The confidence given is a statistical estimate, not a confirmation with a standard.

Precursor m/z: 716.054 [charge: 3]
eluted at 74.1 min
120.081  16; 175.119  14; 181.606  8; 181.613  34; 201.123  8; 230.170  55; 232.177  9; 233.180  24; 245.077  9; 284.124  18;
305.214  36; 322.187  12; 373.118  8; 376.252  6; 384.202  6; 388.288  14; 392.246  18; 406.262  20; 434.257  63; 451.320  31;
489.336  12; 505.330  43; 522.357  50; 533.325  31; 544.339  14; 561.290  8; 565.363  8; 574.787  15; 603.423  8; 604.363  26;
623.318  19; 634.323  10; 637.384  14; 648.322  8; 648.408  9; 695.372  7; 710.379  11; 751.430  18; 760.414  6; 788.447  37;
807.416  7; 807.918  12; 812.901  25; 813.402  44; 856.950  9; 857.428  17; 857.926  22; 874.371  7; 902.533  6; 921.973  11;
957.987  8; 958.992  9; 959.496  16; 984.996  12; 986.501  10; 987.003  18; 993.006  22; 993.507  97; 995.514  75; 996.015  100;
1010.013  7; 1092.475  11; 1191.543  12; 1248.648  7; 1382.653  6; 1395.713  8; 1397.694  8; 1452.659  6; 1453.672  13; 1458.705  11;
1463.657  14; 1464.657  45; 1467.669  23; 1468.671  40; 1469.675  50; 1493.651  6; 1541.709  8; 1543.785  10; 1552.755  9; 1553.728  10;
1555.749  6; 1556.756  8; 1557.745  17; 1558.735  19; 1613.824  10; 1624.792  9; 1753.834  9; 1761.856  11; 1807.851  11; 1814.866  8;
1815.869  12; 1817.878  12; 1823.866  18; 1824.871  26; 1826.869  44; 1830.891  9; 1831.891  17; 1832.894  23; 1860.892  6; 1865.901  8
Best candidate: [TMTpro]-EVAFFNNFLTDAK[TMTpro] and a sodium ion in place of a proton (+21.982 Da), position not fixed by the fragments
Conf.: 90%
Lower-ranked matches: none
Organism: Homo sapiens
Marked peaks:
immonium F: 120.081
cleaved tag: 305.214
a1: 406.262
b1: 434.257
y1: 451.320
a2: 505.330
y2: 522.357
b2: 533.325
b3: 604.363
p-NH3³⁺: 710.379
b4: 751.430
y4: 760.414
y11²⁺: 807.416
y11²⁺ M+1: 807.918
y12²⁺: 856.950
b6-NH3: 995.514
y8: 1248.648
y9: 1395.713
y11: 1613.824
b11: 1624.792

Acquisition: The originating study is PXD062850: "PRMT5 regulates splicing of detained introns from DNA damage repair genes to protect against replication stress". Taxon: Homo sapiens. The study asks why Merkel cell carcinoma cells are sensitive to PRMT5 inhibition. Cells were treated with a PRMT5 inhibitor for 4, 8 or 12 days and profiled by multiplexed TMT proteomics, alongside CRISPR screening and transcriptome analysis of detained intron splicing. Experimental condition: material: Merkel cell carcinoma cells. Proteins were proteolysed with trypsin. Acquired on Orbitrap Eclipse with HCD.